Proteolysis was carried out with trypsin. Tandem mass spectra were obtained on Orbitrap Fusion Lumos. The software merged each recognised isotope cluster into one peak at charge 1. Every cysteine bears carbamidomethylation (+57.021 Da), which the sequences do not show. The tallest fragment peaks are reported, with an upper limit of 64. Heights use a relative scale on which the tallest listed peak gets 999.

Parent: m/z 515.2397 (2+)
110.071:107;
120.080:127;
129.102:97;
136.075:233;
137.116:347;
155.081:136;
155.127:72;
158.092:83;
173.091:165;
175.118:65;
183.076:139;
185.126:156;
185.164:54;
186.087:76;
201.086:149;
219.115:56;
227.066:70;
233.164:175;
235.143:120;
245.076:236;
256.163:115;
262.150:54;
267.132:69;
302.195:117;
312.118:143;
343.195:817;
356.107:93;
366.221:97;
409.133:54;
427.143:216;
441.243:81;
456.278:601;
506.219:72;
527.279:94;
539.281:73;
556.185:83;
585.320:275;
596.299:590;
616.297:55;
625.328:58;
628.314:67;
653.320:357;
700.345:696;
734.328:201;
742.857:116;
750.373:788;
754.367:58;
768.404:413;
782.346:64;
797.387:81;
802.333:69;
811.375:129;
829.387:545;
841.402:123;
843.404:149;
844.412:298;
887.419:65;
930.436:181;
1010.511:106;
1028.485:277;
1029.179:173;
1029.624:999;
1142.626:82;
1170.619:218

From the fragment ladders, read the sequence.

The precursor at m/z 515.2397 with charge 2+ has a neutral mass of 1028.465 Da.

y ladder from the C-terminus, baseline water + proton = 19.018:
y1 185.126: +166.108 = R(+10.01)
y2 256.163: +71.037 = A
y3 343.195: +87.032 = S
y4 456.278: +113.083 = L/I
y5 585.320: +129.042 = E
y6 700.345: +115.025 = D
y7 829.387: +129.042 = E
From the final y ion to the whole peptide (MH+): 200.09 = tentatively A + E, order unknown

These singly charged ions give only part of the sequence: [gap 200.09]EDELSAR[Label:13C(6)15N(4)]. Read L as L or I.

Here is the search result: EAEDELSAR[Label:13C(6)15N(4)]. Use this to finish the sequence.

The gap of 200.09 is EA, calculated 200.080.
The peptide's calculated mass is 1028.465 Da.

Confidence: 99%
Peak labels:
mz,ion
173.091,a2
183.076,b2-H2O
185.126,y1
201.086,b2
256.163,y2
312.118,b3-H2O
343.195,y3
427.143,b4-H2O
456.278,y4
556.185,b5-H2O
585.320,y5
700.345,y6
811.375,y7-H2O
829.387,y7